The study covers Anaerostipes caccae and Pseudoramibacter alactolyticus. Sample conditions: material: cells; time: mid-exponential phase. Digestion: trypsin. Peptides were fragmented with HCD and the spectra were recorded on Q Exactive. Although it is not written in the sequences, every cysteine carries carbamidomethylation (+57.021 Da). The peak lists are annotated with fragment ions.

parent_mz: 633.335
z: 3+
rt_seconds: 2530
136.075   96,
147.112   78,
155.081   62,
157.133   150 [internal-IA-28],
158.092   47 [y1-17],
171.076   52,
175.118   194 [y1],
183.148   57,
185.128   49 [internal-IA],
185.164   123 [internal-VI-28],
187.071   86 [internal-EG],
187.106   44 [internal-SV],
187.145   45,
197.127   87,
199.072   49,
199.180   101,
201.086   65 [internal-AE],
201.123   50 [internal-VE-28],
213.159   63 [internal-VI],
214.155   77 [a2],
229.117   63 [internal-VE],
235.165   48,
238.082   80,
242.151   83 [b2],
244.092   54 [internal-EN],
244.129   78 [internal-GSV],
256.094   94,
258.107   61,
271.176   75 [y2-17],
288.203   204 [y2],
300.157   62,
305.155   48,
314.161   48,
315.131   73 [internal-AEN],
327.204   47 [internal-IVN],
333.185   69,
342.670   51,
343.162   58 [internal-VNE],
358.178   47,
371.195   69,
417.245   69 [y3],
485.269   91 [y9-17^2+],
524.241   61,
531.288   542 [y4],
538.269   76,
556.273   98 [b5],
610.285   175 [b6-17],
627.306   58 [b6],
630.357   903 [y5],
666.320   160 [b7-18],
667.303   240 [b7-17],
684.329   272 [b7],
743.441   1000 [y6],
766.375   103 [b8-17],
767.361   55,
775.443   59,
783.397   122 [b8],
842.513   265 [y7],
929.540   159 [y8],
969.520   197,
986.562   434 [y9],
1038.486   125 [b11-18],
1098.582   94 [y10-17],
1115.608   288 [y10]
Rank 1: QIAENAGVEGSVIVNELR, 0.99
PTMs: none
Molecular formula: C80H136N24O29
Explained intensity: 80%
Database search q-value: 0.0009
Protein match: Chaperonin GroEL (groL, E6MF26)
Measured neutral mass: 1896.983 Da